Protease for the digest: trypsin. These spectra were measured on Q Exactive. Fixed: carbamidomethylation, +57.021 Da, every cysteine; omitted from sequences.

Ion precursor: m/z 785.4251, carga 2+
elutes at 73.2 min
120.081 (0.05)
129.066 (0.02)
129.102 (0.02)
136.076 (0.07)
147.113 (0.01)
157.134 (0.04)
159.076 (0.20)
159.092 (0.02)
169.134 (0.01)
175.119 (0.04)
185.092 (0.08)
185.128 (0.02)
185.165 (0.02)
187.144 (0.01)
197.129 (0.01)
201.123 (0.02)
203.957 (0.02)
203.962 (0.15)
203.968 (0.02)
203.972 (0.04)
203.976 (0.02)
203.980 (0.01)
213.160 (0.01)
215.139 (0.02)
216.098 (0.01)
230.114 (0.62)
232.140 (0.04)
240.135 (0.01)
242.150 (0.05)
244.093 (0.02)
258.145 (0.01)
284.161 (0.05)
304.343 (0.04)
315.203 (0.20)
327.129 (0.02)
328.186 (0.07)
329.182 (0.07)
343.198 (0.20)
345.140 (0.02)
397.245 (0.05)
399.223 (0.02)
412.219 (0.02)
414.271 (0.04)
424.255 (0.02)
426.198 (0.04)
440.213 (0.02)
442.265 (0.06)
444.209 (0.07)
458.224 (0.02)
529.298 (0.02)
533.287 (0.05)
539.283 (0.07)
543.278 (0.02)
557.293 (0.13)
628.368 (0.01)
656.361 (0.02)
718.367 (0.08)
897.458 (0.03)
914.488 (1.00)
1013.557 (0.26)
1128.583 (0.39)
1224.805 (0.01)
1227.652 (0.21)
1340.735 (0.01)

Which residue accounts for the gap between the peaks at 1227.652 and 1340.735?
Spacing 113.083 -> leucine or isoleucine (L/I), residue mass 113.084.

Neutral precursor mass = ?
1568.836 Da, where the mass equals 2 times (m/z − 1.00728).

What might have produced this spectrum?
TGAIVDVPVGQGMLGR (near certain)

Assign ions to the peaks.
  914.488 y9
  230.114 b3
  1128.583 y11
  1013.557 y10
  1227.652 y12
  159.076 b2
  343.198 b4
  315.203 a4
  557.293 b6
  718.367 y7
  539.283 b6-H2O
  328.186 IVD internal
  442.265 b5
  242.150 GAI internal
  533.287 y5
  232.140 y2
  414.271 a5
  175.119 y1
  157.134 AI-CO internal
  897.458 y9-NH3
  185.165 IV-CO internal
  424.255 b5-H2O
  185.128 AI internal
  529.298 a6
  129.066 GA internal
  656.361 b7
  399.223 AIVD internal
  213.160 IV internal
  628.368 a7
  197.129 VP internal
  1340.735 y13
  169.134 VP-CO internal

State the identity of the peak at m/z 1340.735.
It is y13 at m/z 1340.735: the last 13 residues (IVDVPVGQGMLGR), charge 1+.

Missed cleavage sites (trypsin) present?
No.

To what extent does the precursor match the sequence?
A theoretical m/z of 785.4245 puts the error at +0.8 ppm.

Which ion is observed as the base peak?
m/z 914.488 is assigned as y9, that is, the last 9 residues (PVGQGMLGR), charge 1+.